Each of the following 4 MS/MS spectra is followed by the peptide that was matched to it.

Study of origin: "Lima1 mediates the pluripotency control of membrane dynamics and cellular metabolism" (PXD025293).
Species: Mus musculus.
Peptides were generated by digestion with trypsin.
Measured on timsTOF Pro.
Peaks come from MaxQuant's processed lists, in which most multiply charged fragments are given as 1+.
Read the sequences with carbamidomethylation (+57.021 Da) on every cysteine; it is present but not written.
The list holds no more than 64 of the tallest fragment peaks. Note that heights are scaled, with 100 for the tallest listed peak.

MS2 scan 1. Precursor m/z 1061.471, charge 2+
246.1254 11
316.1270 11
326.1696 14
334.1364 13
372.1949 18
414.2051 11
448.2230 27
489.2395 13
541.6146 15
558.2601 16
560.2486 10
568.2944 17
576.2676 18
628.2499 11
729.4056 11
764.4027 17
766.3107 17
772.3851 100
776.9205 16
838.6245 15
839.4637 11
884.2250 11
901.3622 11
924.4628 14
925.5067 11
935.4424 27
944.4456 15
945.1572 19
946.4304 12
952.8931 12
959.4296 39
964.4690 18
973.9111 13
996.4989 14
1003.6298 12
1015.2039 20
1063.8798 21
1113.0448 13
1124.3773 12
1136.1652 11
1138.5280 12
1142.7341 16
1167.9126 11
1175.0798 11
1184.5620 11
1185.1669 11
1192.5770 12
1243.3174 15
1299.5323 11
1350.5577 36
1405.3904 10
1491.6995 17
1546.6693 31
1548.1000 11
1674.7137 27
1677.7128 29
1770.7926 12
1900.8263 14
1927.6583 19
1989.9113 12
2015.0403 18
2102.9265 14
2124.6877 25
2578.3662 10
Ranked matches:
1) TGHCTACLTGQYPVELEW | 90%
Theoretical neutral mass: 2120.9296 Da
Bond coverage: 7 of 17
From protein: Amidophosphoribosyltransferase (Ppat, Q8CIH9)
Position in protein: 500-517
Assigned peaks: 334.1364 y2 | 576.2676 y4 | 772.3851 y6 | 935.4424 y7 | 628.2499 b6 | 901.3622 b8 | 1350.5577 b12 | 1546.6693 b14 | 959.4296 b17 2+ | 316.1270 y2-H2O | 558.2601 y4-H2O | 973.9111 y16-NH3 2+ | 1770.7926 b16-H2O | 1900.8263 b17-NH3 | 326.1696 internal-PVE | 568.2944 internal-PVELE

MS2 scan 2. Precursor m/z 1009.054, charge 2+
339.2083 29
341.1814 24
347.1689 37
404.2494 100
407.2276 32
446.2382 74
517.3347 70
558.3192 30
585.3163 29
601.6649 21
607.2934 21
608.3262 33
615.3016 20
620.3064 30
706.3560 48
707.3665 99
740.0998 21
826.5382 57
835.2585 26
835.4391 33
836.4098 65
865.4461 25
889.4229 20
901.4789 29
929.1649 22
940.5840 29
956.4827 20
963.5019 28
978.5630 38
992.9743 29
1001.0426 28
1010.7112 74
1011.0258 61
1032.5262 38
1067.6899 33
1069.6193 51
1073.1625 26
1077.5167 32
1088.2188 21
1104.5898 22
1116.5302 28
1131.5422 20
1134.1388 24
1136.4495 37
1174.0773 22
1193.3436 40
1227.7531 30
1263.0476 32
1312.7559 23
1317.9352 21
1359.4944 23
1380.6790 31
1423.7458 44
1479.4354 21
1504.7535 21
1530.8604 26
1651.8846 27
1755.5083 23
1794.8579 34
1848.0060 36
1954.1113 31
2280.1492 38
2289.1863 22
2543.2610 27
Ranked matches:
1) AFQVLM[Oxidation]ELENPVLISLGK | 90%
Theoretical neutral mass: 2016.0966 Da
Bond coverage: 8 of 17
From protein: Phospholysine phosphohistidine inorganic pyrophosphate phosphatase (Lhpp, Q9D7I5)
Position in protein: 138-155
Assigned peaks: 404.2494 y4 | 517.3347 y5 | 826.5382 y8 | 940.5840 y9 | 1069.6193 y10 | 347.1689 b3 | 446.2382 b4 | 706.3560 b6 | 1077.5167 b9

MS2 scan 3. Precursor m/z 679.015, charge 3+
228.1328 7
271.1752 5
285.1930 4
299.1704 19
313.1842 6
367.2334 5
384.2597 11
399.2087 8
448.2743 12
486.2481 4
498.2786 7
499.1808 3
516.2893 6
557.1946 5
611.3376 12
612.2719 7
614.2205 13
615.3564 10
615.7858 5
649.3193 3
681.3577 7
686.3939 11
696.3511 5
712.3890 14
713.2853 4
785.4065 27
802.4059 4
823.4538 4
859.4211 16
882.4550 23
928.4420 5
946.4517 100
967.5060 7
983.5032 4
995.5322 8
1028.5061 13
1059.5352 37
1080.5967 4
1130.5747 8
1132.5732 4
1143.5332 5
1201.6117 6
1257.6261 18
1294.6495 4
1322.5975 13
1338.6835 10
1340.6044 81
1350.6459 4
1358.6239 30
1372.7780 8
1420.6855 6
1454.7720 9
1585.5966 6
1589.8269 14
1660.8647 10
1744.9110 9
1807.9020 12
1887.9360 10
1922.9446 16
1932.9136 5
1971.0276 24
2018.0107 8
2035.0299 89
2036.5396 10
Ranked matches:
1) INM[Oxidation]AHLCVIGSHAVNGVAR | 90%
Theoretical neutral mass: 2034.0251 Da
Bond coverage: 10 of 18
From protein: Glycogen phosphorylase, brain form (Pygb, Q8CI94)
Position in protein: 440-458
Assigned peaks: 516.2893 y5 | 615.3564 y6 | 686.3939 y7 | 823.4538 y8 | 967.5060 y10 | 1080.5967 y11 | 1589.8269 y15 | 1660.8647 y16 | 1807.9020 y17 | 228.1328 b2 | 696.3511 b6 | 1420.6855 b13 | 2035.0299 parent

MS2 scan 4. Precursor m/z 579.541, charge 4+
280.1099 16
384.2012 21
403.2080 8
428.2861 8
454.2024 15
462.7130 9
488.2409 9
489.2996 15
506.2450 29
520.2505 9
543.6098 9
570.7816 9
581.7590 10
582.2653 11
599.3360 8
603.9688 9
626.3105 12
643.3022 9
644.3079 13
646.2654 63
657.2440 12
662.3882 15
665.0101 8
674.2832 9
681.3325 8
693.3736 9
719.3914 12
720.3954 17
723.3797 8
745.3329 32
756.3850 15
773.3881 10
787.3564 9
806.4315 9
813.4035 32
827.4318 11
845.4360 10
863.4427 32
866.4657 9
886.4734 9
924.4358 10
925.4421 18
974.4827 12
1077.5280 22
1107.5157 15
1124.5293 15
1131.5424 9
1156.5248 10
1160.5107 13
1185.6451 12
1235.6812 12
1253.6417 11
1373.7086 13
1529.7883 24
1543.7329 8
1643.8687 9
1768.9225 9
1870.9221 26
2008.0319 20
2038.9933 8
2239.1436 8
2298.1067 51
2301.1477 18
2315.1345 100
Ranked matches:
1) CFTHQIHLSIHQGIHTEEK | 99%
Theoretical neutral mass: 2314.1277 Da
Bond coverage: 8 of 18
Assigned peaks: 506.2450 y4 | 643.3022 y5 | 756.3850 y6 | 813.4035 y7 | 2008.0319 y17 | 787.3564 b6 | 462.7130 b7 2+ | 1124.5293 b9 | 603.9688 b15 3+ | 488.2409 y4-H2O | 924.4358 y8-NH3 | 1373.7086 y12-H2O | 657.2440 b5-NH3 | 454.2024 b7-NH3 2+ | 1107.5157 b9-NH3 | 280.1099 a2 | 2315.1345 parent